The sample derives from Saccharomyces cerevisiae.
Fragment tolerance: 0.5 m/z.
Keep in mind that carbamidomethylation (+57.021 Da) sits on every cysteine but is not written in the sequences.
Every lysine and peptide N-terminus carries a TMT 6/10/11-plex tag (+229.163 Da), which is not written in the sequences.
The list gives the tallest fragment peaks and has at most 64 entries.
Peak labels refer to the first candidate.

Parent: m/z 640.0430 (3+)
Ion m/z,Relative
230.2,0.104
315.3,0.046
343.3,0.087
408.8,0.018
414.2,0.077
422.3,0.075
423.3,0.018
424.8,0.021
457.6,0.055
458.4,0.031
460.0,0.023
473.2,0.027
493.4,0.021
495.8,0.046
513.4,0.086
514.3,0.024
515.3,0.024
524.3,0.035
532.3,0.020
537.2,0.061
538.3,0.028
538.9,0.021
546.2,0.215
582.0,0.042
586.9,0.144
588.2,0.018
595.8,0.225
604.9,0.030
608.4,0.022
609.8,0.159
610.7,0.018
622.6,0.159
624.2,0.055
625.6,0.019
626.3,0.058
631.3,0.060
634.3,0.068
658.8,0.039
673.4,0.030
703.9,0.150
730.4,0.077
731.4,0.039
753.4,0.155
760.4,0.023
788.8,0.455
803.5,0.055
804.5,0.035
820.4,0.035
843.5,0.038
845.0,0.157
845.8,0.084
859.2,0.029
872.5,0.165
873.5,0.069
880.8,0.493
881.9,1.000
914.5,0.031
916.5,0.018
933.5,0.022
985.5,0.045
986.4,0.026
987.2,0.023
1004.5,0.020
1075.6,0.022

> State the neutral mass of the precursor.
1917.107 Da, the result of (m/z minus 1.00728) times 3.

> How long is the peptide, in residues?
A total of 13 residues.

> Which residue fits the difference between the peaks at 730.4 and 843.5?
Taking the difference yields 113.1, in agreement with leucine or isoleucine (L/I), residue mass 113.1.

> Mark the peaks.
a1+	315.3
b1+	343.3
b2+	414.2
b6++	422.3
b8++	493.4
b3+	513.4
y2-NH3+	515.3
b4+	673.4
y10++	703.9
b5+	730.4
b5+ 13C	731.4
y11++	753.4
y12++	788.8
y4-NH3+	803.5
y4-NH3+ 13C	804.5
y4+	820.4
b6+	843.5
b12++	872.5
b7+	914.5
y5+	933.5
b8+	985.5
b8+ 13C	986.4
y6+	1004.5
y7+	1075.6

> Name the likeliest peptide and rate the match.
LAVCGIAAICQKR
Estimated confidence: high, 99%

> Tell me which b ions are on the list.
b1, b2, b3, b4, b5, b6, b7, b8 and b12.

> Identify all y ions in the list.
y4, y5, y6, y7, y10, y11 and y12.